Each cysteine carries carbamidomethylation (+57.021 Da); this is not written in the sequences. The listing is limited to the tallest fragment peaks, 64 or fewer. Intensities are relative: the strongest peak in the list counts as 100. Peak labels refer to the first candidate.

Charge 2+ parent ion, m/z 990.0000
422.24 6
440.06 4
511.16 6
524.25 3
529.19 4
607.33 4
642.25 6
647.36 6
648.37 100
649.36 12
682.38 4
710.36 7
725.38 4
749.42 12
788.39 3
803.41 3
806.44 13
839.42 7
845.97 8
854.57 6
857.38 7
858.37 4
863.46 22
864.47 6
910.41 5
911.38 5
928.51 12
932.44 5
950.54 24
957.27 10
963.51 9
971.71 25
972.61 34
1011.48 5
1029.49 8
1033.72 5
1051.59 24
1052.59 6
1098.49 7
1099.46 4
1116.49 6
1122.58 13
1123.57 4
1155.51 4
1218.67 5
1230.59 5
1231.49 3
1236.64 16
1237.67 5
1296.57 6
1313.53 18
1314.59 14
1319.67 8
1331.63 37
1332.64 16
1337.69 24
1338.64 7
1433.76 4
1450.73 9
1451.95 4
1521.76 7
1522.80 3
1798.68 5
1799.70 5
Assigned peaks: y3 422.24, b4-H2O 440.06, b5-H2O 511.16, b5 529.19, b6 642.25, y5 648.37, y5+i 649.36, b7-H2O 725.38, y6 749.42, y7-H2O 788.39, y7 806.44, b8-H2O 839.42, y16^2 854.57, b8 857.38, b8+i 858.37, y8 863.46, y8+i 864.47, b9-H2O 910.41, b9-NH3 911.38, b9 928.51, y9-H2O 932.44, y9 950.54, b10-H2O 1011.48, b10 1029.49, y10 1051.59, y10+i 1052.59, b11-H2O 1098.49, b11 1116.49, y11 1122.58, y11+i 1123.57, b12-H2O 1155.51, y12-H2O 1218.67, b13 1230.59, b13+i 1231.49, y12 1236.64, y12+i 1237.67, b14-H2O 1313.53, y13-H2O 1319.67, b14 1331.63, b14+i 1332.64, y13 1337.69, y13+i 1338.64, y14-NH3 1433.76, y14 1450.73, y15 1521.76, y15+i 1522.80
Best hit: EAAWAITNATSGGTPEQIR[+6.0201]
Reliability: 99%
Other contenders: -
Chemical formula: C78[13C]6H133N25O30; Calculated monoisotopic mass: 1977.9851 Da; Error: +0.2 ppm; Matched intensity: 77%; Bonds covered: 13 of 18; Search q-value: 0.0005

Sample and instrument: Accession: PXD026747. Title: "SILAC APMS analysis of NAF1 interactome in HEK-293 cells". In terms of species, the sample is from Homo sapiens. The protease used was trypsin. Analysis was carried out on LTQ Orbitrap Elite. MS2 resolution: low (0.5 m/z tolerance).